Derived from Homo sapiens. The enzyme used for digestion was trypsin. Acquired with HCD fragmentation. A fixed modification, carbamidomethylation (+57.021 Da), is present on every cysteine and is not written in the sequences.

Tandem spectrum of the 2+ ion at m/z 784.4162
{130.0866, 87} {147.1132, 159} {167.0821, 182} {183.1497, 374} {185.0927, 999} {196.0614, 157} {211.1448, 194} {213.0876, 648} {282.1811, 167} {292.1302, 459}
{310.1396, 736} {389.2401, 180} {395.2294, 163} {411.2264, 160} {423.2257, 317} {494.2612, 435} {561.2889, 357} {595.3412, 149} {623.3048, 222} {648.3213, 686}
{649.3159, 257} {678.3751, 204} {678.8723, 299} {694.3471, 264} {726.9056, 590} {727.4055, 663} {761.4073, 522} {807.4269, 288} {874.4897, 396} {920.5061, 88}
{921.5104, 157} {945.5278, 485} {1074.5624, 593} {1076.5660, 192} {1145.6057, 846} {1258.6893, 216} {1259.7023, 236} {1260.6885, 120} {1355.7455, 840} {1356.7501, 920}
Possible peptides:
- N[Deamidated]PPLAEALLSGDLEK, 0.99
Formula: C69H114N16O25
Calculated monoisotopic mass: 1566.8141 Da
Error: +2.4 ppm
Matched intensity: 93%
From protein: Protein DDI1 homolog 2 (DDI2, Q5TDH0)
Species: Homo sapiens
Precursor neutral mass: 1566.818 Da
Matched peaks: 130.0866 y1-17; 147.1132 y1; 183.1497 internal PL-28; 185.0927 a2; 196.0614 b2-17; 211.1448 internal PL; 213.0876 b2; 282.1811 internal PLA; 292.1302 b3-18; 310.1396 b3; 389.2401 y3; 395.2294 a4; 411.2264 internal PLAE; 423.2257 b4; 494.2612 b5; 561.2889 y5; 623.3048 b6; 648.3213 y6; 678.3751 y13(2+); 678.8723 y13(2+) iso1; 694.3471 b7; 726.9056 y14(2+); 727.4055 y14(2+) iso1; 761.4073 y7; 807.4269 b8; 874.4897 y8; 920.5061 b9; 945.5278 y9; 1074.5624 y10; 1145.6057 y11; 1258.6893 y12; 1259.7023 y12 iso1; 1355.7455 y13; 1356.7501 y13 iso1